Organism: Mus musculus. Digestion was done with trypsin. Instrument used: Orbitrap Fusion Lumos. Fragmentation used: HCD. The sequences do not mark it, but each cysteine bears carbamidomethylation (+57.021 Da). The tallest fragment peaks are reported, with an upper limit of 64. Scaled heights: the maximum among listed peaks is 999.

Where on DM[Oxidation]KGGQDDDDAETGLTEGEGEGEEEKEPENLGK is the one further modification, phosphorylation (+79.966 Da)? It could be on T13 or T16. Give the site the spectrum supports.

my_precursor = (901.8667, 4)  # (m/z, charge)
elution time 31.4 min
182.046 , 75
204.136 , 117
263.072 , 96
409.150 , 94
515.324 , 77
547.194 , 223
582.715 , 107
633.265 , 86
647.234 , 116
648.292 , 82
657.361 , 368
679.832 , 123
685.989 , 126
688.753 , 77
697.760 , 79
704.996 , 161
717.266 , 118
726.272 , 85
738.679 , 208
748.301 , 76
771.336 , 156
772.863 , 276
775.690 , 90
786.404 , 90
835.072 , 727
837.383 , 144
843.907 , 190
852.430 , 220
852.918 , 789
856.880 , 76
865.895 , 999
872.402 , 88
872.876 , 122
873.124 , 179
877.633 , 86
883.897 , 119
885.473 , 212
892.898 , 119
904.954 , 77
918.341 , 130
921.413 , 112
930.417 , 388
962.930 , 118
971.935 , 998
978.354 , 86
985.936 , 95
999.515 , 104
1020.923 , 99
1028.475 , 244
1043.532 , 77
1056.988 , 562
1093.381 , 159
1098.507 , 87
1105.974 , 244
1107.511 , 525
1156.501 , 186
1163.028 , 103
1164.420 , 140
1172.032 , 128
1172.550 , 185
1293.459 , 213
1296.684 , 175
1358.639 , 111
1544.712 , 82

Modified at T16: DM[Oxidation]KGGQDDDDAETGLT[Phospho]EGEGEGEEEKEPENLGK. Agreement with b14++ at 726.272, y18++ at 1020.923 and y20++ at 1105.974 is found for T16 but not for T13.

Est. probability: 99%
Fragment matches: y2 +GK = 204.136 | y6 = 657.361 | y7 +E = 786.404 | y12++ = 679.832 | y14 +GE = 1544.712 | y14++ = 772.863 | y15++ +E = 837.383 | y16++ +G = 865.895 | y17++ +E = 930.417 | y18++ +T[Phospho] = 1020.923 | y20++ +GL = 1105.974 | y21++ +T = 1156.501 | y21+++ = 771.336 | b2 +DM[Oxidation] = 263.072 | b6 = 633.265 | b7 +D = 748.301 | b9 +DD = 978.354 | b10 +D = 1093.381 | b10++ = 547.194 | b11 +A = 1164.420 | b11++ = 582.715 | b12 +E = 1293.459 | b12++ = 647.234 | b13++ +T = 697.760 | b14++ +G = 726.272 | y17-H2O++ = 921.413 | y18-H3PO4++ = 971.935 | y19-H3PO4++ = 1028.475 | y20-H3PO4++ = 1056.988 | y21-H3PO4++ = 1107.511 | y22-H3PO4++ = 1172.032 | b13-H2O++ = 688.753 | b14-H2O++ = 717.266